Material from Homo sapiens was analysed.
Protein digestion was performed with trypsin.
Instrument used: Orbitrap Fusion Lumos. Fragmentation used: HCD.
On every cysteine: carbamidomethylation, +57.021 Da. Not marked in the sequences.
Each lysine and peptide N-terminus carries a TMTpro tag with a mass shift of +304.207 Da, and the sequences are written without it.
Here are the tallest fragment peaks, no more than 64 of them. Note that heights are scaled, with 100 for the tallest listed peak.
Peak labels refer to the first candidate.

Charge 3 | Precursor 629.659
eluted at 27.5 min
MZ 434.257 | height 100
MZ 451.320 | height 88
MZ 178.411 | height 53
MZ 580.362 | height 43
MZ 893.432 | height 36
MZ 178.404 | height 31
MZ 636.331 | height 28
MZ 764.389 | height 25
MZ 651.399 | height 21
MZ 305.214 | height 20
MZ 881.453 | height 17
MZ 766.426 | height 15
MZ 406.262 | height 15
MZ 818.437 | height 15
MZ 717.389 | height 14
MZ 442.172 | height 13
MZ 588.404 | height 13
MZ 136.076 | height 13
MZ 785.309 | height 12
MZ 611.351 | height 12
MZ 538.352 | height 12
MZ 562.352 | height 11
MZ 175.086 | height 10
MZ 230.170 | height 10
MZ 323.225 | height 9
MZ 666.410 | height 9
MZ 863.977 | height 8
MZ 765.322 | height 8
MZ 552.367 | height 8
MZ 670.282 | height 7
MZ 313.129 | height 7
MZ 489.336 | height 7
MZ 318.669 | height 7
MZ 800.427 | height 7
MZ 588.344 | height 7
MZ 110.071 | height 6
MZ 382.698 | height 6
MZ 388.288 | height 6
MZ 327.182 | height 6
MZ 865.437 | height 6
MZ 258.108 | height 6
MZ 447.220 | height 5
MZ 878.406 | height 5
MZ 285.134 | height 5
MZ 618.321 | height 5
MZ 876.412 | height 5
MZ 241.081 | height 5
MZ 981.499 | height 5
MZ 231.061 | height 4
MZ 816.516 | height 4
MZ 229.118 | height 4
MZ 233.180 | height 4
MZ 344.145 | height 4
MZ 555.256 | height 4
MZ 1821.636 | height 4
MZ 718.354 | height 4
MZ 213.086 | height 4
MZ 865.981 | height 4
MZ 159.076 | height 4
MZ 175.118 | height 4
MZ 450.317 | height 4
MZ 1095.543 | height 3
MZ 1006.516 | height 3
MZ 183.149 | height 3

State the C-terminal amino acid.
K, that is, lysine.

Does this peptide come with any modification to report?
Yes (oxidation on W2).

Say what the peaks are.
y1 +K 451.320, y2 +E 580.362, y3 +A 651.399, y4 +D 766.426, y5 +D 881.453, b1 +E 434.257, b2 +W[+15.9949] 636.331, b3 +Q 764.389, b4 +E 893.432, b5 +L 1006.516, y2-H2O 562.352, y9-H2O^2 718.354, b2-H2O 618.321, b4-NH3 876.412, a1 406.262, a4 865.437, int(LD) 229.118, int(DD) 231.061, int(QE) 258.108, int(LDD) 344.145, tag ion 305.214

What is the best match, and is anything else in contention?
EW[+15.9949]QELDDAEK
Assignment confidence: 0.90

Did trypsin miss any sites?
It has none.